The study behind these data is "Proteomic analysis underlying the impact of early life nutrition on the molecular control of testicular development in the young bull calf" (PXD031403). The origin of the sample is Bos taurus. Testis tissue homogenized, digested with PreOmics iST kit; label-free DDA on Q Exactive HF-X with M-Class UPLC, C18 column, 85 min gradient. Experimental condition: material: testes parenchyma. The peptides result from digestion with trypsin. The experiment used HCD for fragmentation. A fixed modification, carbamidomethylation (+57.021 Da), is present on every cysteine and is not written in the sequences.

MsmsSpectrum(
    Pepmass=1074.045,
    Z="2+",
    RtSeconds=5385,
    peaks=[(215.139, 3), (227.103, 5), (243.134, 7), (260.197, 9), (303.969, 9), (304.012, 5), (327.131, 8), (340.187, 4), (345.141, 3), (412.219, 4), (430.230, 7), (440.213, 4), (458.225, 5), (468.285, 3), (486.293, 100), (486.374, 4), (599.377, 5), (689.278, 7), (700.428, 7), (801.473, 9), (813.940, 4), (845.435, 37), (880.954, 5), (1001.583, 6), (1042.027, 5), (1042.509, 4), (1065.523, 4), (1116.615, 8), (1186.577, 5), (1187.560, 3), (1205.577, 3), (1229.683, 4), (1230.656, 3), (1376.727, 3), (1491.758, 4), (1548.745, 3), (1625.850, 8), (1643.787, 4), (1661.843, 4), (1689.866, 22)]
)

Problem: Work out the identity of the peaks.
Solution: {"a2": 215.139, "int(PE)": 227.103, "b2": 243.134, "y2": 260.197, "int(IPE)": 340.187, "int(EGSA)": 345.141, "a5": 430.230, "b5-H2O": 440.213, "b5": 458.225, "y4-H2O": 468.285, "y4": 486.293, "y5": 599.377, "int(PTDM(+15.99)LD)": 689.278, "y6": 700.428, "y7": 801.473, "y15^2": 845.435, "y16^2": 880.954, "y9": 1001.583, "parent-NH3^2": 1065.523, "y10": 1116.615, "y12": 1376.727, "y13": 1491.758, "b16-H2O": 1643.787, "y15": 1689.866}

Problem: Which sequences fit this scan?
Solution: {"LEGSAPTDM(+15.99)LDSLTTIPELK": 0.99}